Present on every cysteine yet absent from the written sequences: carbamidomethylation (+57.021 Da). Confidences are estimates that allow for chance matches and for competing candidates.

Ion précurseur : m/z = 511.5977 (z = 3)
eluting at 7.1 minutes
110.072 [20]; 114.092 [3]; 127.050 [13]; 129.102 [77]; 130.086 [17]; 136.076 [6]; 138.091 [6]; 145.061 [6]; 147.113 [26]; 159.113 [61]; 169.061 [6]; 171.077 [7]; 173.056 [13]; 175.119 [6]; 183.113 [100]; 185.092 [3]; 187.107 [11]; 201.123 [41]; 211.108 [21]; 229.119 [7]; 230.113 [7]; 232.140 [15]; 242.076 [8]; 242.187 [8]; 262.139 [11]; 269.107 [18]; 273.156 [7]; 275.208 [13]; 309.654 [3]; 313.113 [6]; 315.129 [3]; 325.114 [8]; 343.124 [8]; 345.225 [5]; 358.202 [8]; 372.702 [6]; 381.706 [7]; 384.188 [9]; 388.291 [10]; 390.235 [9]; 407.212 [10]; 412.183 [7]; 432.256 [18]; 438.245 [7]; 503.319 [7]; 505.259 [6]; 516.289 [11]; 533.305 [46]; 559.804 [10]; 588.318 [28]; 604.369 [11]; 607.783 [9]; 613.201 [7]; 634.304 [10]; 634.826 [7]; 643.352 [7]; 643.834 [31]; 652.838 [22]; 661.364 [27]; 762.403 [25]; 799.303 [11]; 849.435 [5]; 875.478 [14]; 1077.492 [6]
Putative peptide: EVEGSGVIKEDKDK
Reliability: almost certain
Mods: none
Calculated mass: 1531.7730 Da
Mass error: -1.1 ppm
Intensity explained: 41%
Bonds covered: 11 of 13
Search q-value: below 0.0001
Species: Myxococcus xanthus
Measured neutral mass: 1531.771 Da
Ion assignments:
110.072 [20] ?; 114.092 [3] ?; 127.050 [13] ?; 129.102 [77] y1-18; 130.086 [17] y1-17; 136.076 [6] ?; 138.091 [6] ?; 145.061 [6] ?; 147.113 [26] y1; 159.113 [61] ?; 169.061 [6] ?; 171.077 [7] ?; 173.056 [13] ?; 175.119 [6] ?; 183.113 [100] ?; 185.092 [3] ?; 187.107 [11] y3-17(2+); 201.123 [41] a2; 211.108 [21] b2-18; 229.119 [7] b2; 230.113 [7] ?; 232.140 [15] ?; 242.076 [8] ?; 242.187 [8] ?; 262.139 [11] y2; 269.107 [18] ?; 273.156 [7] ?; 275.208 [13] ?; 309.654 [3] ?; 313.113 [6] ?; 315.129 [3] ?; 325.114 [8] ?; 343.124 [8] ?; 345.225 [5] ?; 358.202 [8] ?; 372.702 [6] y6-18(2+); 381.706 [7] y6(2+); 384.188 [9] ?; 388.291 [10] ?; 390.235 [9] y3; 407.212 [10] ?; 412.183 [7] ?; 432.256 [18] ?; 438.245 [7] y7(2+); 503.319 [7] ?; 505.259 [6] y4; 516.289 [11] y9(2+); 533.305 [46] ?; 559.804 [10] y10(2+); 588.318 [28] y11(2+); 604.369 [11] ?; 607.783 [9] ?; 613.201 [7] ?; 634.304 [10] y5; 634.826 [7] ?; 643.352 [7] ?; 643.834 [31] y12-18(2+); 652.838 [22] y12(2+); 661.364 [27] ?; 762.403 [25] y6; 799.303 [11] ?; 849.435 [5] ?; 875.478 [14] y7; 1077.492 [6] ?

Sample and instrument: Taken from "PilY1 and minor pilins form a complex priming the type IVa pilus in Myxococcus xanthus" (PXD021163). Sample species: Myxococcus xanthus DK 1622. Conditions of this sample: strain: DK1622 derivative. Proteins were proteolysed with trypsin. Spectra from Q Exactive.